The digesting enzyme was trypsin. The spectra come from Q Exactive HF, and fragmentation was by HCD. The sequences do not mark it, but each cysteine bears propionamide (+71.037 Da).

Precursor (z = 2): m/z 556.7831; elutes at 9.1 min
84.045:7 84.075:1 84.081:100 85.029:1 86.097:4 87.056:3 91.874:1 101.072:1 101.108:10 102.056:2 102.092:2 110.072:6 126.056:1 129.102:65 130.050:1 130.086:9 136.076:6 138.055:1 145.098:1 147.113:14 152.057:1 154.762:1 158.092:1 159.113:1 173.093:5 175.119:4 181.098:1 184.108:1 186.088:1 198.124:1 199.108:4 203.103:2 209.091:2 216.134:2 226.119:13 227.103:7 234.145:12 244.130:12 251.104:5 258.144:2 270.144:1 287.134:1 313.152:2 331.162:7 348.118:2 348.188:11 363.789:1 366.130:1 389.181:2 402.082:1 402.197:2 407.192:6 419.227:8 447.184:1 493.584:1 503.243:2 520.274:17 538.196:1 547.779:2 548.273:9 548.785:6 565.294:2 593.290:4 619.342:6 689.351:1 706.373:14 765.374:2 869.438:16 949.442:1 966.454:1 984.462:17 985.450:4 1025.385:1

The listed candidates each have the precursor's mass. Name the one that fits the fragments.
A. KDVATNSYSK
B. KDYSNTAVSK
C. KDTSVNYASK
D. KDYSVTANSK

Pick D, KDYSVTANSK. b and y ions matched: 7 for A, 9 for B, 6 for C and 14 for D.

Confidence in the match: 99%
Peak identities: 84.08: immonium K-NH3, 129.10: y1-H2O, 984.46: y9, 520.27: y5, 869.44: y8, 147.11: y1, 706.37: y7, 226.12: b2-H2O, 234.15: y2, 244.13: b2, 348.19: y3, 101.11: a1, 548.27: precursor-NH3^2, 130.09: y1-NH3, 419.23: y4, 331.16: y3-NH3, 227.10: b2-NH3, 136.08: immonium Y, 619.34: y6, 407.19: b3, 173.09: internal TA, 251.10: internal YS, 593.29: b5, 87.06: immonium N, 547.78: precursor-H2O^2, 765.37: b7, 216.13: a2, 348.12: internal DYS-H2O, 389.18: b3-H2O, 402.20: y4-NH3, 503.24: y5-NH3, 565.29: a5, 689.35: y7-NH3, 287.13: internal TAN, 186.09: internal AN, 145.10: internal TA-CO, 366.13: internal DYS, 966.45: b9, 158.09: internal AN-CO